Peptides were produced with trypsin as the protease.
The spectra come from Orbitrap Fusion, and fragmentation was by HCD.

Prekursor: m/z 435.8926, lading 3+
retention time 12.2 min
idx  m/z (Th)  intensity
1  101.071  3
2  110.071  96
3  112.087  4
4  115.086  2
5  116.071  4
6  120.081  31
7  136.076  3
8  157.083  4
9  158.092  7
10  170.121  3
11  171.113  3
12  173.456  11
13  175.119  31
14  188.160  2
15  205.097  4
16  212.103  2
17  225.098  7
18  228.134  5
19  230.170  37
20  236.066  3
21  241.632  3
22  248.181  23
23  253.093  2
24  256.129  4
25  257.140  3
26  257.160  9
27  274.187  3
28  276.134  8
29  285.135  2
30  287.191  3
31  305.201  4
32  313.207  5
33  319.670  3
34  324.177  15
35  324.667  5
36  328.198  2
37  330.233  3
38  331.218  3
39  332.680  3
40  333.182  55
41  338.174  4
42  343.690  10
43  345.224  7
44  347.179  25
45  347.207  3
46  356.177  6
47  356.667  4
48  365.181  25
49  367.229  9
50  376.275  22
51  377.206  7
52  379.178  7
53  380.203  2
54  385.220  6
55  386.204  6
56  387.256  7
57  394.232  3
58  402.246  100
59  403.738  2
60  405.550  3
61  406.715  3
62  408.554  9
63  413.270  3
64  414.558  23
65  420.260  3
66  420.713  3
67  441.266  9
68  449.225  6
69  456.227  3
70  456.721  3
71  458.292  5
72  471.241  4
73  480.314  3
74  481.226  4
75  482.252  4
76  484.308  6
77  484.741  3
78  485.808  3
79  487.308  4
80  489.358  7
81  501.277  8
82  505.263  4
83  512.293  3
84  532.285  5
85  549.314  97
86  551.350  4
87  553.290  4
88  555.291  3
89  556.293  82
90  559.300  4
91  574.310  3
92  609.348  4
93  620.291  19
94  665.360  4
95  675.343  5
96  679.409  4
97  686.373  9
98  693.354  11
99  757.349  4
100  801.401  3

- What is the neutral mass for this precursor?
  First m/z − 1.00728, then × 3: 1304.656 Da.

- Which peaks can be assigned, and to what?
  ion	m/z
y1+ +R	175.119
y2+ +V	274.187
y3+ +A	345.224
y4+ +G	402.246
y5+ +F	549.314
y6+ +H	686.373
y6++	343.690
y7+ +N[+0.9840]	801.401
b1+ +[+229.1629]-M[+15.9949]	377.206
b2+ +Q	505.263
b3+ +N[+0.9840]	620.291
b4+ +H	757.349
b4++	379.178
b6++ +FG	481.226
y1-NH3+	158.092
y2-NH3+	257.160
y3-NH3+	328.198
y4-NH3+	385.220
y5-NH3+	532.285
y8-NH3++	456.721
b2-CH4SO+	441.266
b3-CH4SO+	556.293
b4-CH4SO+	693.354
prec-CH4SO+++	414.558
int AV	171.113
int FG	205.097
int N[+0.9840]H-CO	225.098
int GAV	228.134
int N[+0.9840]H	253.093
int HF-CO	257.140
int FGA	276.134
int HF	285.135
immonium Q	101.071
immonium H	110.071
immonium R-NH3	112.087
immonium F	120.081
intact tag	230.170

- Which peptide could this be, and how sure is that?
  [+229.1629]-M[+15.9949]QN[+0.9840]HFGAVR
P(correct): 0.99
Close rivals: -

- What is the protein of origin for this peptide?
  Nucleoporin p54 (NUP54, Q7Z3B4), residues 440 to 448.